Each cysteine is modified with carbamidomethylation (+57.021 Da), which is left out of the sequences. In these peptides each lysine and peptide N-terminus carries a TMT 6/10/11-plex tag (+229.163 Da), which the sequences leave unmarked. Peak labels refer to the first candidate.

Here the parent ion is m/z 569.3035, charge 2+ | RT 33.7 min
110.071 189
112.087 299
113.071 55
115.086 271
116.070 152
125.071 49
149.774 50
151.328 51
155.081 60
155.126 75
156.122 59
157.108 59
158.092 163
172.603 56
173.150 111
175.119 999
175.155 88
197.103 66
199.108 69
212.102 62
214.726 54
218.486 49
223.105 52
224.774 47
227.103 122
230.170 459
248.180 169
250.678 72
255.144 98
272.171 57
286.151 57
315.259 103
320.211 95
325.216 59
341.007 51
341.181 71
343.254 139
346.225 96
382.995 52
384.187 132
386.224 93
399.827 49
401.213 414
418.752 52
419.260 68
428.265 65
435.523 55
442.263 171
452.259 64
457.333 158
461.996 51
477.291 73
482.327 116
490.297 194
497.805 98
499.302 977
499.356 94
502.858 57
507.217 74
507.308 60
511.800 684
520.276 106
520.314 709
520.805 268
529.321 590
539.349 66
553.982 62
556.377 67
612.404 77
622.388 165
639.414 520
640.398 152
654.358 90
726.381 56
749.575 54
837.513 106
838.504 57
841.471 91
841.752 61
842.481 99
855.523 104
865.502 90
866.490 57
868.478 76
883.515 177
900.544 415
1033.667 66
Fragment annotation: 175.119 (y1+), 401.213 (y3+), 343.254 (b1+), 499.356 (b2+), 556.377 (b3+), 157.108 (y1-H2O+), 158.092 (y1-NH3+), 286.151 (y2-H2O+), 384.187 (y3-NH3+), 482.327 (b2-NH3+), 539.349 (b3-NH3+), 639.414 (b4-H3PO4+), 320.211 (b4-H3PO4++), 865.502 (b6-H3PO4+), 315.259 (a1+), 520.314 (precursor-H3PO4++), 112.087 (immonium R-NH3), 230.170 (cleaved tag)
Interpretation: LRGT(ph)PER - 0.95
Chemical formula: C42[13C]4H82N14[15N]O16P
Mass error: +1.6 ppm
Bonds covered: 5 of 6
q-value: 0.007
From protein: [F-actin]-monooxygenase MICAL3 (MICAL3, Q7RTP6)

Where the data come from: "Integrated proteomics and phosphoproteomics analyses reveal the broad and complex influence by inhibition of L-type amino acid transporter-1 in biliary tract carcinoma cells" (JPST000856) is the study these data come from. The biological source of the sample is Homo sapiens. Recorded for this sample: strain: KKU-055; material: biliary tract cancer cells; extract: IMAC phosphopeptide enrichment. Protein cleavage by trypsin. MS/MS acquired on Q Exactive.